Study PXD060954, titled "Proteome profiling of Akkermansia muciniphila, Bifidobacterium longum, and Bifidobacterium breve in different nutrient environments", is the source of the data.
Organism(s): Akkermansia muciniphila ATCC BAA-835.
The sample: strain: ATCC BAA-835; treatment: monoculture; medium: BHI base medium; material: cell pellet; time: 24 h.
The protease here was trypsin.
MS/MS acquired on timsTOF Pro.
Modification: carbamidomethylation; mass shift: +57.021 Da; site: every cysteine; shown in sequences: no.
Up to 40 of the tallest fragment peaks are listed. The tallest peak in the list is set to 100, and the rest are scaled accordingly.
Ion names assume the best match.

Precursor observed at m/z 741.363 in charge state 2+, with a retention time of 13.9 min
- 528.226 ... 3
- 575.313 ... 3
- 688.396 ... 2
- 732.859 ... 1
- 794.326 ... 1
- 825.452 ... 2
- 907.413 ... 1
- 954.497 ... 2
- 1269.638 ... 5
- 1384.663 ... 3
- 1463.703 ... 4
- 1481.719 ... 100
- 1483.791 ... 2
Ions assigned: 1481.719 -> precursor, 1269.638 -> y11, 1384.663 -> y12, 575.313 -> y5, 528.226 -> b5, 688.396 -> y6, 825.452 -> y7, 954.497 -> y8, 794.326 -> b7, 907.413 -> b8
Proposed sequence: PDVTDEHIAELSR
How sure: 99%
Competing matches: n/a
PTMs: none; Molecular formula: C62H100N18O24; Theoretical neutral mass: 1480.7158 Da; Share of listed intensity explained: 94%; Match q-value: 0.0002; Protein match: Dihydroorotate dehydrogenase (quinone) (pyrD, B2UNA2); Residues: 224-236; Taxon: Akkermansia muciniphila